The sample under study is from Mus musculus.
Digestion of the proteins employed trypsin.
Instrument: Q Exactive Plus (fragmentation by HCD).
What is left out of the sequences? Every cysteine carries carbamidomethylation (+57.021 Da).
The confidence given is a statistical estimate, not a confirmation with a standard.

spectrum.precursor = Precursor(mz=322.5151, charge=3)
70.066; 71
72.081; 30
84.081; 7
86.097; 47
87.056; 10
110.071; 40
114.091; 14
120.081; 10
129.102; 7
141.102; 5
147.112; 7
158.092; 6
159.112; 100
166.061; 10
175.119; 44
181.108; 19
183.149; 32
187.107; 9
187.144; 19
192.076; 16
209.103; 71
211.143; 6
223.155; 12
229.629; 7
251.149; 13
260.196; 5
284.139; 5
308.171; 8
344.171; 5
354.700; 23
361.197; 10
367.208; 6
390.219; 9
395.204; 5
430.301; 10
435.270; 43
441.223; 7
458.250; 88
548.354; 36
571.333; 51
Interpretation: SVAHLPWR, confident, 99%
Modifications: none; Formula: C45H68N14O10; Theoretical neutral mass: 964.5243 Da; From protein: Putative lipid scramblase CLPTM1 (Clptm1, Q8VBZ3); Position in protein: 535-542; Organism: Mus musculus; Stretches of unproven order: S1-V2
Fragment ions: {"y1": 175.119, "y2": 361.197, "y3": 458.250, "y3++": 229.629, "y4": 571.333, "y5++": 354.700, "y6++": 390.219, "b2": 187.107, "b4": 395.204, "y1-NH3": 158.092, "y2-NH3": 344.171, "y3-NH3": 441.223, "a2": 159.112, "a4": 367.208, "int AH-CO": 181.108, "int LP-CO": 183.149, "int AH": 209.103, "int LP": 211.143, "int HL-CO": 223.155, "int HL": 251.149, "int PW": 284.139, "int VAH": 308.171, "Imm-P": 70.066, "Imm-V": 72.081, "Imm-L/I": 86.097, "Imm-H": 110.071}